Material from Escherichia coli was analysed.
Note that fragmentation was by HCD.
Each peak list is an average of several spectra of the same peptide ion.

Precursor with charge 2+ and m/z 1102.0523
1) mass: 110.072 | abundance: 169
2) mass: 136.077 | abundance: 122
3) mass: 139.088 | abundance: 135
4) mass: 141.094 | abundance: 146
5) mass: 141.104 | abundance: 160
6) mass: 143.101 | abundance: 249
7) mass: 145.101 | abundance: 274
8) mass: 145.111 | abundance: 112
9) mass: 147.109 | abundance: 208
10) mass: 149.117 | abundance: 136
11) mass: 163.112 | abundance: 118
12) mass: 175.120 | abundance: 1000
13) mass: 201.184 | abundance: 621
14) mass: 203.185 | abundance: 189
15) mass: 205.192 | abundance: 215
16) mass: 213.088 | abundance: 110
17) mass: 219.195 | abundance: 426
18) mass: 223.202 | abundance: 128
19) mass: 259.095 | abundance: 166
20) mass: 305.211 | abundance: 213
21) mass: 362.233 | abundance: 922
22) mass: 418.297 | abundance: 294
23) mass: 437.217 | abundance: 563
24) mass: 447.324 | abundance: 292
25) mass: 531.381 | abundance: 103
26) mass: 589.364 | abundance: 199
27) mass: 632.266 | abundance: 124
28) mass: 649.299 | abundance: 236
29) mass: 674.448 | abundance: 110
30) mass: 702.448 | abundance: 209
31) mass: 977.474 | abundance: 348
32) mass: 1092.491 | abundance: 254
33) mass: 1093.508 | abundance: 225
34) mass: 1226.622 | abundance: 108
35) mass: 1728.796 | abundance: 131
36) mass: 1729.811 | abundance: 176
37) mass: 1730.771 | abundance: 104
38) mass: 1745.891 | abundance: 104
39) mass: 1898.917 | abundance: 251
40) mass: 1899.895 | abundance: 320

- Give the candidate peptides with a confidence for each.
    (+304.21)-GIGGLFFDDLNTPDFDR: 0.99

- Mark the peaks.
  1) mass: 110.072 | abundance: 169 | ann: unassigned
2) mass: 136.077 | abundance: 122 | ann: unassigned
3) mass: 139.088 | abundance: 135 | ann: unassigned
4) mass: 141.094 | abundance: 146 | ann: unassigned
5) mass: 141.104 | abundance: 160 | ann: unassigned
6) mass: 143.101 | abundance: 249 | ann: unassigned
7) mass: 145.101 | abundance: 274 | ann: unassigned
8) mass: 145.111 | abundance: 112 | ann: unassigned
9) mass: 147.109 | abundance: 208 | ann: unassigned
10) mass: 149.117 | abundance: 136 | ann: unassigned
11) mass: 163.112 | abundance: 118 | ann: unassigned
12) mass: 175.120 | abundance: 1000 | ann: y1
13) mass: 201.184 | abundance: 621 | ann: unassigned
14) mass: 203.185 | abundance: 189 | ann: unassigned
15) mass: 205.192 | abundance: 215 | ann: unassigned
16) mass: 213.088 | abundance: 110 | ann: internal-PD
17) mass: 219.195 | abundance: 426 | ann: unassigned
18) mass: 223.202 | abundance: 128 | ann: unassigned
19) mass: 259.095 | abundance: 166 | ann: unassigned
20) mass: 305.211 | abundance: 213 | ann: whole tag
21) mass: 362.233 | abundance: 922 | ann: b1
22) mass: 418.297 | abundance: 294 | ann: unassigned
23) mass: 437.217 | abundance: 563 | ann: y3
24) mass: 447.324 | abundance: 292 | ann: a2
25) mass: 531.381 | abundance: 103 | ann: unassigned
26) mass: 589.364 | abundance: 199 | ann: b4
27) mass: 632.266 | abundance: 124 | ann: y5-NH3
28) mass: 649.299 | abundance: 236 | ann: y5
29) mass: 674.448 | abundance: 110 | ann: a5
30) mass: 702.448 | abundance: 209 | ann: b5
31) mass: 977.474 | abundance: 348 | ann: y8
32) mass: 1092.491 | abundance: 254 | ann: y9
33) mass: 1093.508 | abundance: 225 | ann: y9 isotope
34) mass: 1226.622 | abundance: 108 | ann: b9
35) mass: 1728.796 | abundance: 131 | ann: y15
36) mass: 1729.811 | abundance: 176 | ann: y15 isotope
37) mass: 1730.771 | abundance: 104 | ann: unassigned
38) mass: 1745.891 | abundance: 104 | ann: unassigned
39) mass: 1898.917 | abundance: 251 | ann: unassigned
40) mass: 1899.895 | abundance: 320 | ann: unassigned